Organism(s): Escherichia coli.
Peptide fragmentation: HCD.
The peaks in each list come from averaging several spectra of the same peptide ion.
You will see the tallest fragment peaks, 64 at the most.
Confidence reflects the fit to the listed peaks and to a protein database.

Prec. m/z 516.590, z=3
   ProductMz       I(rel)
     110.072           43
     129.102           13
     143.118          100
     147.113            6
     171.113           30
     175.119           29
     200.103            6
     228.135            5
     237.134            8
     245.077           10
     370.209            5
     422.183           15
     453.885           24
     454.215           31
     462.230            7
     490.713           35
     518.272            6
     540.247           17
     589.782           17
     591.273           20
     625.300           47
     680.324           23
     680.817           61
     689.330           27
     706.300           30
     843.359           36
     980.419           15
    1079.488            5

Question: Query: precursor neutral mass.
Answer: Take the m/z, subtract 1.00728, multiply what remains by 3, and you get 1546.748 Da.

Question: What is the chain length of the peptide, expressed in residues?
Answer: 14 residues.

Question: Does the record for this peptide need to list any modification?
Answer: Yes, it has deamidation on N9.

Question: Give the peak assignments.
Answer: 175.119: y1 +R, 462.230: y4 +TAD, 591.273: y5 +E, 706.300: y6 +N[+0.9840], 843.359: y7 +H, 422.183: y7^2, 980.419: y8 +H, 490.713: y8^2, 1079.488: y9 +V, 540.247: y9^2, 589.782: y10^2 +V, 625.300: y11^2 +A, 689.330: y12^2 +Q, 171.113: b2 +AV, 370.209: b4 +QA, 680.324: y12-H2O^2, 680.817: y12-NH3^2, 143.118: a2, 200.103: internal QA, 228.135: internal VQ, 237.134: internal VH, 245.077: internal N[+0.9840]E, 110.072: imm(H)

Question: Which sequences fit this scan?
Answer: AVQAVVHHN[+0.9840]ETADR (very high)

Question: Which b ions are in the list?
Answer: b2 and b4.

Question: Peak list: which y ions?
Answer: y1, y4, y5, y6, y7, y8, y9, y10, y11 and y12.